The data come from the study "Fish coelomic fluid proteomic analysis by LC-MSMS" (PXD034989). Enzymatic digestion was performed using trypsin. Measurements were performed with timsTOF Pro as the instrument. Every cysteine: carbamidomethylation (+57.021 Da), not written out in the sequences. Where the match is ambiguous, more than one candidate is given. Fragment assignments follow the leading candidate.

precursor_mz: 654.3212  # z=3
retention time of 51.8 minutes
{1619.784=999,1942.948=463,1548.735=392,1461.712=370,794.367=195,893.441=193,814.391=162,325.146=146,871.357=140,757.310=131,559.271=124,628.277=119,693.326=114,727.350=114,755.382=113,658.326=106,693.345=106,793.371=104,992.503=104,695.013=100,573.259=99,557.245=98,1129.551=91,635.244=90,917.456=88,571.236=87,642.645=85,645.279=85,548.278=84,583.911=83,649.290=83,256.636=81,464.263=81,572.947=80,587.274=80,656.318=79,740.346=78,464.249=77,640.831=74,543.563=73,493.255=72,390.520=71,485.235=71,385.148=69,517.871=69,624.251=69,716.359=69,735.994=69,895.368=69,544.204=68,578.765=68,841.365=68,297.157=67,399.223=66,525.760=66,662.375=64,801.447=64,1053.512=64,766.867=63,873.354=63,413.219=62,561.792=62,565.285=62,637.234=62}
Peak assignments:
y4 464.25
y6 +ND 693.33
y7 +T 794.37
y8 +V 893.44
y9 +V 992.50
y10 +H 1129.55
y10^2 565.29
y13 +GFQ 1461.71
y14 +S 1548.74
y15 +A 1619.78
b5 413.22
b10^2 485.24
b4-17 325.15
b9-18 814.39
b11-18^2 525.76
b15-18^2 740.35
internal QHVV 464.26
Candidate: QGGVASGFQHVVTNDMSVK
Confidence: very high, 99%
Also possible: none close
Modifications: none
Formula: C83H133N25O28S
Calculated monoisotopic mass: 1959.9473 Da
Precursor error: -2.8 ppm
Backbone bonds with an ion: 9 of 18
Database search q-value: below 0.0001
Residues the ladder does not order: Q1-V4, G7-Q9, N14-D15, M16-K19